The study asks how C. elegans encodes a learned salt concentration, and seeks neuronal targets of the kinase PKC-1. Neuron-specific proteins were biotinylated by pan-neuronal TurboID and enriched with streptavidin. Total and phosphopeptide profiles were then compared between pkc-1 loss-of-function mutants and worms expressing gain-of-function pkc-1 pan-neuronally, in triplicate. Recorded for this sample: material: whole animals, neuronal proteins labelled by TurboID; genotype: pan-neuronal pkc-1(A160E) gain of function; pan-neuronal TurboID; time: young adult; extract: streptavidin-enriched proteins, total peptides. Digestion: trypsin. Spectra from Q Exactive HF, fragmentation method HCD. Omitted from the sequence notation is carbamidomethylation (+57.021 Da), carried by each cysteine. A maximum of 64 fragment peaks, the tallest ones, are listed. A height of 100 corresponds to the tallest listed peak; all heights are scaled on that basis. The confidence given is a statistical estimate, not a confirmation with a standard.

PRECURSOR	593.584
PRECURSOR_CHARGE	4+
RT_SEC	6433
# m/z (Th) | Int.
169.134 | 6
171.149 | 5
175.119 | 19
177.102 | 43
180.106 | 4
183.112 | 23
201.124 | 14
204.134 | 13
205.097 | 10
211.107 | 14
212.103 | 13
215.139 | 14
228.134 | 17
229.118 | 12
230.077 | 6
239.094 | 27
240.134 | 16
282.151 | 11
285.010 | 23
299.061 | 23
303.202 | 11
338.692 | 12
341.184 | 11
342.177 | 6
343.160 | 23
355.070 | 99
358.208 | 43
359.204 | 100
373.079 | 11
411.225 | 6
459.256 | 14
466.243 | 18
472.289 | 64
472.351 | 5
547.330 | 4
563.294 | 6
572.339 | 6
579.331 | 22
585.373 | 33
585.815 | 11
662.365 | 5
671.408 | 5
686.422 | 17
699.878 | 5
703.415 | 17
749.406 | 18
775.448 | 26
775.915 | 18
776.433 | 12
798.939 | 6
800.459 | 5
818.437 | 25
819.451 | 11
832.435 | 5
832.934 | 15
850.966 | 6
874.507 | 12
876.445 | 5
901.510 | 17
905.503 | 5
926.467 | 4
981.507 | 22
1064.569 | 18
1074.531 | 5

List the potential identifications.
LSGHALPVVVVEHQYAVLTPNK
Confidence in the match: very strong

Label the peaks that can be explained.
183.112  b2-H2O
201.124  b2
240.134  b3-H2O
338.692  b7++
341.184  y3-NH3
358.208  y3
459.256  y4
466.243  b5
572.339  y5
579.331  b6
585.815  y10++
671.408  y6
699.878  y12++
749.406  y13++
775.448  b8
798.939  y14++
850.966  b16++
874.507  b9
905.503  y8
Apparently also in the isolation window: LNDLEKYTNTLLPSR/3 at m/z 592.99, with y1 175.119, b2 228.134, b3 343.160, y3 359.204, y4 472.289, y5 585.373, y6 686.422, y7 800.459, b7 876.445, y8 901.510, y9 1064.569